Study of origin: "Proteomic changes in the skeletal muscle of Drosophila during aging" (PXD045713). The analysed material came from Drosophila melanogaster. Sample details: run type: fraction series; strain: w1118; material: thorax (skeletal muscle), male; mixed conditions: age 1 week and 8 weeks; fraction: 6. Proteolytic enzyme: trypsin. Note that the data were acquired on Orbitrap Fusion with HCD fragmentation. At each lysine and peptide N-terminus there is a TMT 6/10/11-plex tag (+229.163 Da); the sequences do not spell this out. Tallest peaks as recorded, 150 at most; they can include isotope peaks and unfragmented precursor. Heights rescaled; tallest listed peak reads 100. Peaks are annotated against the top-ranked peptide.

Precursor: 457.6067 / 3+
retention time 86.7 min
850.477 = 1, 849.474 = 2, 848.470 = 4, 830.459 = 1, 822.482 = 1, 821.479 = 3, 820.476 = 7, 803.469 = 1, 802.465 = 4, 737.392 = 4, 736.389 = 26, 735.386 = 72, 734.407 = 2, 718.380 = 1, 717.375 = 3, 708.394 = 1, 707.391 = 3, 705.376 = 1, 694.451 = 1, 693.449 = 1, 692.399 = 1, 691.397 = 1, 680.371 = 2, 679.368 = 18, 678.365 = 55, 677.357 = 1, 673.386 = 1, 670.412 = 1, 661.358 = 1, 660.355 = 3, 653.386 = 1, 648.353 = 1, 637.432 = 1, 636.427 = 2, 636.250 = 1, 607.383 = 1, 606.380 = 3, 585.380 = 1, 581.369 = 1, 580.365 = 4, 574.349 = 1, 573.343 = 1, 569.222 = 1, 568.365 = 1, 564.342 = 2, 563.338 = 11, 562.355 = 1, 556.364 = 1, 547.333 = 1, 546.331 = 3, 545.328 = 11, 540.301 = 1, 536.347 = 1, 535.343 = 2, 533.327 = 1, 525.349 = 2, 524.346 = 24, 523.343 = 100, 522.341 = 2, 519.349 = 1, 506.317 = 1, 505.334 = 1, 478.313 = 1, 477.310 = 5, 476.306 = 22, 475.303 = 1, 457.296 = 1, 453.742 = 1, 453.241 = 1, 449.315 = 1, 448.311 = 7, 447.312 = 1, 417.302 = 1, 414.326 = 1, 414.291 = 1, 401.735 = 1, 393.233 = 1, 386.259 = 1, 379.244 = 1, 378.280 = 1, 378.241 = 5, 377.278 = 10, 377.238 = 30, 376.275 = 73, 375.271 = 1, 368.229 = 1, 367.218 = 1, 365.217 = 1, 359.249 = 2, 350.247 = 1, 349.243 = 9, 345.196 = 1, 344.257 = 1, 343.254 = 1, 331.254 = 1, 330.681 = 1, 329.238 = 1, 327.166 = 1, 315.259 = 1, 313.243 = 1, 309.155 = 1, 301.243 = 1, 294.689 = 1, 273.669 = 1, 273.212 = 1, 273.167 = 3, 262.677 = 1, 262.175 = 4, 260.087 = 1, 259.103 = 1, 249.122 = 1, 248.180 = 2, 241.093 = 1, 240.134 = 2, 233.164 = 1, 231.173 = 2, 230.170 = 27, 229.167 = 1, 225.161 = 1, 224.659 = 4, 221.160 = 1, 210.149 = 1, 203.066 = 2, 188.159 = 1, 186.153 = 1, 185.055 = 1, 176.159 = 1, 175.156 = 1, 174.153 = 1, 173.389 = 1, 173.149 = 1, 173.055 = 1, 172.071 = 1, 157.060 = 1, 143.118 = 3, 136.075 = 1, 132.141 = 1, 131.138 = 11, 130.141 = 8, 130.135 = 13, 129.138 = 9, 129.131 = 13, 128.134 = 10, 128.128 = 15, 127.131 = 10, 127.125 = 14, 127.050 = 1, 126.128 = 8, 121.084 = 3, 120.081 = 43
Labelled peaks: 120.08 F immonium; 121.08 F immonium iso1; 126.13 reporter; 127.13 reporter; 127.13 reporter; 128.13 reporter; 128.13 reporter; 129.13 reporter; 129.14 reporter; 130.14 reporter; 130.14 reporter; 131.14 reporter; 132.14 reporter iso1; 173.06 internal DG; 185.06 internal SD-H2O; 203.07 internal SD; 230.17 whole tag; 231.17 whole tag iso1; 260.09 internal SDG; 262.18 y2(2+); 262.68 y2(2+) iso1; 349.24 a1; 350.25 a1 iso1; 359.25 y1-NH3; 376.28 y1; 377.24 b1; 377.28 y1 iso1; 378.24 b1 iso1; 378.28 y1 iso2; 379.24 b1 iso2; 448.31 a2; 449.32 a2 iso1; 476.31 b2; 477.31 b2 iso1; 478.31 b2 iso2; 505.33 y2-H2O; 506.32 y2-NH3; 523.34 y2; 524.35 y2 iso1; 525.35 y2 iso2; 535.34 a3; 536.35 a3 iso1; 545.33 b3-H2O; 546.33 b3-H2O iso1; 547.33 b3-H2O iso2; 563.34 b3; 564.34 b3 iso1; 636.43 y3; 637.43 y3 iso1; 660.36 b4-H2O; 661.36 b4-H2O iso1; 678.37 b4; 679.37 b4 iso1; 680.37 b4 iso2; 693.45 y4; 694.45 y4 iso1; 707.39 a5; 708.39 a5 iso1; 717.38 b5-H2O; 718.38 b5-H2O iso1; 735.39 b5; 736.39 b5 iso1; 737.39 b5 iso2; 820.48 a6; 821.48 a6 iso1; 822.48 a6 iso2; 830.46 b6-H2O; 848.47 b6; 849.47 b6 iso1; 850.48 b6 iso2
Match: FVSDGIFK 99%
Mods: only the fixed ones | Share of listed intensity explained: 91% | Backbone bonds with an ion: 7 of 7 | Observed mass: 1369.798 Da | Stretches of unproven order: none